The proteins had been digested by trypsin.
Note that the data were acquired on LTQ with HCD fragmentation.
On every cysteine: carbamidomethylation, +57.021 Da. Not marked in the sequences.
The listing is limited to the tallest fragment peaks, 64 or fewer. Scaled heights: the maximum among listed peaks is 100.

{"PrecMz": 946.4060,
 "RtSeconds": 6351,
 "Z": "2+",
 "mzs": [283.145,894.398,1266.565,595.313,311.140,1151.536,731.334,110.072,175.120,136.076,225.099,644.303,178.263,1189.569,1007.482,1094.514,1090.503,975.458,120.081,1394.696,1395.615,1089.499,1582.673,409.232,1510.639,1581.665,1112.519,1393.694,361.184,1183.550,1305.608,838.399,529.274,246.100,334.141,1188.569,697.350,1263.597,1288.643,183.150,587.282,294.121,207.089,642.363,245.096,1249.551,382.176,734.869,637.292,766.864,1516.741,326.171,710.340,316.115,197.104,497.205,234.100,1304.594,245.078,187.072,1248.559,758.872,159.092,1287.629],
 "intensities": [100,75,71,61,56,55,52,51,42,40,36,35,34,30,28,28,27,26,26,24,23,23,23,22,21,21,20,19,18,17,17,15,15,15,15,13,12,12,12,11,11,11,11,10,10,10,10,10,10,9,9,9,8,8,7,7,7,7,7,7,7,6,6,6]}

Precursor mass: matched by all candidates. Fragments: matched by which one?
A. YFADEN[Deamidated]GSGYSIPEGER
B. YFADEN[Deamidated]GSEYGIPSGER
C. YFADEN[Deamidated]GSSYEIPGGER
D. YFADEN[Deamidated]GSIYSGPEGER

It is D, YFADEN[Deamidated]GSIYSGPEGER.

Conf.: almost certain, 99%
Peak labels:
m/z 120.081: imm(F)
m/z 136.076: imm(Y)
m/z 175.120: y1
m/z 187.072: internal AD
m/z 245.078: internal DE
m/z 283.145: a2
m/z 311.140: b2
m/z 316.115: internal ADE
m/z 334.141: internal FAD
m/z 361.184: y3
m/z 382.176: b3
m/z 497.205: b4
m/z 587.282: y5
m/z 644.303: y6
m/z 731.334: y7
m/z 894.398: y8
m/z 1007.482: y9
m/z 1094.514: y10
m/z 1151.536: y11
m/z 1248.559: y12-H2O
m/z 1266.565: y12
m/z 1395.615: y13
m/z 1510.639: y14
m/z 1581.665: y15
m/z 1582.673: y15 isotope